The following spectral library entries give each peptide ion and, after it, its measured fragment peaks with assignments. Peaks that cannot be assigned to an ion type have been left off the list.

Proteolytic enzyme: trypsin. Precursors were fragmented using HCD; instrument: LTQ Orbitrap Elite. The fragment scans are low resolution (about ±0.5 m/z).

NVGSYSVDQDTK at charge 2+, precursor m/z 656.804
-----
(129.08, 4.2) (y1-H2O)
(136.06, 6.5) (immonium Y)
(147.12, 2.8) (y1)
(186.11, 100.0) (a2)
(197.15, 3.1) (b2-NH3)
(214.12, 34.4) (b2)
(248.21, 7.6) (y2)
(254.09, 2.1) (b3-NH3)
(271.12, 6.9) (b3)
(340.21, 2.9) (b4-H2O)
(363.16, 5.5) (y3)
(473.24, 3.1) (y4-H2O)
(474.27, 4.6) (y4-NH3)
(491.29, 10.4) (y4)
(492.33, 3.7) (y4 iso1)
(606.26, 13.8) (y5)
(705.36, 11.7) (y6)
(706.34, 2.5) (y6 iso1)
(792.41, 23.5) (y7)
(793.44, 6.6) (y7 iso1)
(955.46, 14.3) (y8)
(956.55, 8.1) (y8 iso1)
(1042.49, 7.9) (y9)
(1043.54, 3.3) (y9 iso1)
(1099.55, 61.7) (y10)
(1100.57, 30.2) (y10 iso1)
-----
Confidence: 0.99

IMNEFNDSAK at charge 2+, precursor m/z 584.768
-----
(129.06, 7.0) (y1-H2O)
(147.07, 5.7) (y1)
(217.12, 97.2) (a2)
(218.12, 10.9) (y2)
(245.11, 27.5) (b2)
(305.23, 7.5) (y3)
(359.16, 8.3) (b3)
(420.26, 5.4) (y4)
(462.87, 3.0) (y8^2)
(488.19, 3.0) (b4)
(534.31, 10.1) (y5)
(535.21, 2.7) (y5 iso1)
(663.43, 6.3) (y6-H2O)
(681.33, 36.9) (y6)
(682.34, 10.4) (y6 iso1)
(792.42, 5.4) (y7-H2O)
(810.44, 21.7) (y7)
(811.40, 6.5) (y7 iso1)
(907.46, 12.9) (y8-NH3)
(908.49, 5.3) (y8-NH3 iso1)
(924.45, 100.0) (y8)
(925.40, 52.5) (y8 iso1)
(1038.46, 7.3) (y9-NH3)
(1055.49, 34.1) (y9)
(1056.51, 17.0) (y9 iso1)
-----
Confidence: 0.99